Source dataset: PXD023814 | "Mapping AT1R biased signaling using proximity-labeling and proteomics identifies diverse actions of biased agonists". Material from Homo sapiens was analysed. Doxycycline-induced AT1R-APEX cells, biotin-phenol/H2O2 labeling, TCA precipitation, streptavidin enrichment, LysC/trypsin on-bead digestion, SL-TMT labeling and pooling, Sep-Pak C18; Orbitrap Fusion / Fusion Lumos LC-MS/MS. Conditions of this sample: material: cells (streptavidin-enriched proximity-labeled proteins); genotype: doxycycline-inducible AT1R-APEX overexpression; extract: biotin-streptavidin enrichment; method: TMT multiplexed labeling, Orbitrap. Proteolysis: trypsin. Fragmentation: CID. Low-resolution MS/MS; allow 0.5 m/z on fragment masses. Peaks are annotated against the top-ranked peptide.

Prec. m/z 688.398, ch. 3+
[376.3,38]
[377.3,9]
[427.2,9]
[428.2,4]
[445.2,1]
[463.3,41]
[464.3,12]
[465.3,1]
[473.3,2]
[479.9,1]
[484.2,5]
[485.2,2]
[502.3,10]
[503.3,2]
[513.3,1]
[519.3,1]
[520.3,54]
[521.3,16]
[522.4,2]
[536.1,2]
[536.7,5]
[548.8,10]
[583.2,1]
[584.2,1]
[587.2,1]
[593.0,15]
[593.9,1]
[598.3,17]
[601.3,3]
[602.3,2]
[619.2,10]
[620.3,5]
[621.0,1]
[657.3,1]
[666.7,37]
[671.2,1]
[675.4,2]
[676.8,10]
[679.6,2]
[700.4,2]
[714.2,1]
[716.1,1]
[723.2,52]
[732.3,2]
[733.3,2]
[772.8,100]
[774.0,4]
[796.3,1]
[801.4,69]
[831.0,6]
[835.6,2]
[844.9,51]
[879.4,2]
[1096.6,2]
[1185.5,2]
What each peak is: 376.3 y1 +K(+229.16), 463.3 y2 +S, 520.3 y3 +G, 619.2 y4 +V, 536.7 b8++, 593.0 b9++ +L, 666.7 b10++ +F, 723.2 b11++ +L, 772.8 b12++ +V, 801.4 b13++ +G, 844.9 b14++ +S, 502.3 y3-H2O, 601.3 y4-H2O, 835.6 b14-H2O++, 377.3 y1 isotope, 464.3 y2 isotope, 503.3 y3-H2O isotope, 521.3 y3 isotope, 620.3 y4 isotope
Candidate: (+229.16)-ENDPSSVLLFLVGSK(+229.16)
Probability: 99%
Runners-up: none in contention
Monoisotopic mass: 2062.1716 Da | Intensity explained: 83% | Cleavages seen: 7 of 14 | Organism: Homo sapiens | Order not fixed by the main ion series: E1-L8